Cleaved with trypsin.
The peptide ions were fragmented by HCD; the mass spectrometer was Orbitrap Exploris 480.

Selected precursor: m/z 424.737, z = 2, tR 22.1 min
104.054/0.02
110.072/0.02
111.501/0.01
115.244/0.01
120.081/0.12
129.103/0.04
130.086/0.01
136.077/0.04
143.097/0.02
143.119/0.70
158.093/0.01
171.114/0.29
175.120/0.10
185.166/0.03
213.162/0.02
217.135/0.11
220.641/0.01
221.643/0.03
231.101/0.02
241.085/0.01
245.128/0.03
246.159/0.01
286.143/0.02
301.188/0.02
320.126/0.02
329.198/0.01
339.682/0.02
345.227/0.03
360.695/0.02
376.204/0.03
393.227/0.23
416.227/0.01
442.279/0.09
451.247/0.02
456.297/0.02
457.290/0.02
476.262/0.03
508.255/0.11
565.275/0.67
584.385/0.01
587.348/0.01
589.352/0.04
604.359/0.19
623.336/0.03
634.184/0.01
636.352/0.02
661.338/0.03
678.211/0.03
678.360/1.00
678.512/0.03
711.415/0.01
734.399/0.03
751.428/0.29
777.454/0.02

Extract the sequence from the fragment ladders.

The precursor appears at m/z 424.737 with charge 2+; its neutral mass is 847.459 Da.

Start at 19.018 (water plus a proton) and follow the y series from the C-terminus:
y1 175.120: +156.102 = R
y2 246.159: +71.039 = A
y3 393.227: +147.068 = F
y4 508.255: +115.028 = D
y5 565.275: +57.020 = G
y6 678.360: +113.085 = L/I
MH+ - last y ion: 170.11 = possibly A + V, or G + L/I (order not shown)

That gives [170.11 Da]LGDFAR; these steps do not settle the rest. Any L could be I.

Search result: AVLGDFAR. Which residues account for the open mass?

170.11 Da is AV, whose residues add up to 170.106.
The whole peptide comes to 847.455 Da, against 847.459 measured.

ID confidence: very high, 99%
Peak annotations:
ion	m/z
immonium F	120.081
a2	143.119
y1-NH3	158.093
b2	171.114
y1	175.120
internal VL-CO	185.166
internal VL	213.162
y2	246.159
internal LGD	286.143
internal GDF	320.126
y6++	339.682
y3-NH3	376.204
y3	393.227
precursor-NH3++	416.227
y4	508.255
y5	565.275
y6-NH3	661.338
y6	678.360